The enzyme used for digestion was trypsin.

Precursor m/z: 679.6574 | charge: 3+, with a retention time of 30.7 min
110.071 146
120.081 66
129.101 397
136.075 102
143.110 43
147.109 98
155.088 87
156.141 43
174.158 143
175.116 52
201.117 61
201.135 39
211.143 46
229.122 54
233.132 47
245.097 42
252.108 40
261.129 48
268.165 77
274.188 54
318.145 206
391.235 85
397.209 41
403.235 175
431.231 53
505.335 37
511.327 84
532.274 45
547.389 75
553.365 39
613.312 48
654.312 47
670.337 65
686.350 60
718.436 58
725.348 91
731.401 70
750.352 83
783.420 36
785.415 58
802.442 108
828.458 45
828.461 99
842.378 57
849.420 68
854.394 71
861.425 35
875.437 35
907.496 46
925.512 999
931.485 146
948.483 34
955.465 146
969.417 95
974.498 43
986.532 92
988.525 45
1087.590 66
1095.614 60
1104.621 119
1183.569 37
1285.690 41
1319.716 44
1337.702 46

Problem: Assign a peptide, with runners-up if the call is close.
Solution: LGAAHYGLGDLDEAEQSYK - 99%

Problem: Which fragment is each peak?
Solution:
| m/z | ion |
|---|---|
| 397.209 | y3 |
| 654.312 | y5 |
| 725.348 | y6 |
| 854.394 | y7 |
| 969.417 | y8 |
| 613.312 | b6 |
| 670.337 | b7 |
| 783.420 | b8 |
| 955.465 | b10 |
| 1183.569 | b12 |
| 110.071 | immonium H |
| 136.075 | immonium Y |
Further peaks fit a co-eluting peptide: YPGIPPASVGIER [z=2] - b3 318.145, b4 431.231, y8 828.461, y9 925.512, y11 1095.614